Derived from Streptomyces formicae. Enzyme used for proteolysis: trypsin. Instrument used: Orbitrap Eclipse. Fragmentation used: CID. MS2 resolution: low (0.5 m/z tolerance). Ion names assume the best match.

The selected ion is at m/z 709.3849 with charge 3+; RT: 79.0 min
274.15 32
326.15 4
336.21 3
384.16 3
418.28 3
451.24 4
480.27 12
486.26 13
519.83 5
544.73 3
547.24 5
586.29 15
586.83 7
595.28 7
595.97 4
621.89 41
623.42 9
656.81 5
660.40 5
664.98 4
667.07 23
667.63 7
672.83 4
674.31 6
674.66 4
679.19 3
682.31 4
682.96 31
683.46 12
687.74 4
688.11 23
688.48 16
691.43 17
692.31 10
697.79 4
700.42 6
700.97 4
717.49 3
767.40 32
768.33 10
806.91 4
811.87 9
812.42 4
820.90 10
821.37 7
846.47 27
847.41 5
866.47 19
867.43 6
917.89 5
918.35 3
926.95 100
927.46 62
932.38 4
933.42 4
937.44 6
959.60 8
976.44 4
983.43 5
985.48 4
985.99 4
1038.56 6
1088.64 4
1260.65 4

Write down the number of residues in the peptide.
Its length is 17 residues.

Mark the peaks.
y2 at 274.15, b1 at 418.28, b6²⁺ at 480.27, y4 at 486.26, y10²⁺ at 519.83, b8-H2O²⁺ at 586.29, b9-H2O²⁺ at 621.89, y5 at 623.42, b3 at 660.40, b4 at 717.49, y7 at 767.40, y7 13C at 768.33, b13-H2O²⁺ at 811.87, b13²⁺ at 820.90, b5 at 846.47, b5 13C at 847.41, y8 at 866.47, y8 13C at 867.43, b15²⁺ at 926.95, y9 at 937.44, b6 at 959.60, b16²⁺ at 976.44, y10 at 1038.56, b7 at 1088.64, b9 at 1260.65

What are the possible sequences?
[+304.2071]-IELGEIETAVGSHPDVR
Match probability: 0.99
Lower-ranked matches: -